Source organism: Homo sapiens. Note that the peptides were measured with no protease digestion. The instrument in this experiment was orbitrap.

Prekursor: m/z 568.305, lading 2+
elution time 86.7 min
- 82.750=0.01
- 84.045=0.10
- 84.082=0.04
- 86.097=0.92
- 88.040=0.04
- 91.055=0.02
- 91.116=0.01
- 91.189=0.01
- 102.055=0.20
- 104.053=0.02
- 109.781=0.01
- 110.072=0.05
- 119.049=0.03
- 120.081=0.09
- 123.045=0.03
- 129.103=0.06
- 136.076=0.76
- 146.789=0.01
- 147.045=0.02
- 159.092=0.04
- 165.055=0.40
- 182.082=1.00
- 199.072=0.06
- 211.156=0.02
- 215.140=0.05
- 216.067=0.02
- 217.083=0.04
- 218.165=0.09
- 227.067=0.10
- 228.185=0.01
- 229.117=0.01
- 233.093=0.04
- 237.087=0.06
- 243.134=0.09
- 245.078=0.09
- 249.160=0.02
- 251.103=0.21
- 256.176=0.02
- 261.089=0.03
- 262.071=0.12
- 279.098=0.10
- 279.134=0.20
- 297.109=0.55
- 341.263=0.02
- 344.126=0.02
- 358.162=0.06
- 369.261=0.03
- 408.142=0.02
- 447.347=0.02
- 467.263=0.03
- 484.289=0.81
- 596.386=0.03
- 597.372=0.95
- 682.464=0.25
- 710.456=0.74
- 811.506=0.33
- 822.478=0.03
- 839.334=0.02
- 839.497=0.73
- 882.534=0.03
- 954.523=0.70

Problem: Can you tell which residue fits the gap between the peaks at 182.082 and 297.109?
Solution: Subtraction gives 115.027, which matches the residue mass of aspartate (D) (115.027).

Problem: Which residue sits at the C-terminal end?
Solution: Tyrosine, i.e. Y.

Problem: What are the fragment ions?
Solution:
182.082 y1
297.109 y2
256.176 b2
369.261 b3
484.289 b4
597.372 b5
710.456 b6
839.497 b7
954.523 b8
279.098 y2-H2O
408.142 y3-H2O
467.263 b4-NH3
822.478 b7-NH3
228.185 a2
341.263 a3
682.464 a6
811.506 a7
215.140 int. LE-CO
217.083 int. ED-CO
227.067 int. ED-H2O
229.117 int. LD
243.134 int. LE
245.078 int. ED
358.162 int. LED
84.045 E-H2O immonium
86.097 L/I immonium
88.040 D immonium
102.055 E immonium
136.076 Y immonium

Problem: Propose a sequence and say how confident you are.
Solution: RVLDILEDY (very high)

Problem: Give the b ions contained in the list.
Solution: b2, b3, b4, b5, b6, b7 and b8.

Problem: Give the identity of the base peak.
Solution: The signal at m/z 182.082 corresponds to y1, namely the last residue (Y), charge 1+.

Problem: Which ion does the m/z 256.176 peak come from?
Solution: m/z 256.176 = b2; the first 2 residues (RV), charge 1+.

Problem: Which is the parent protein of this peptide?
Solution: SWI/SNF-related matrix-associated actin-dependent regulator of chromatin subfamily A member 5 (SMARCA5, O60264), residues 510 to 518.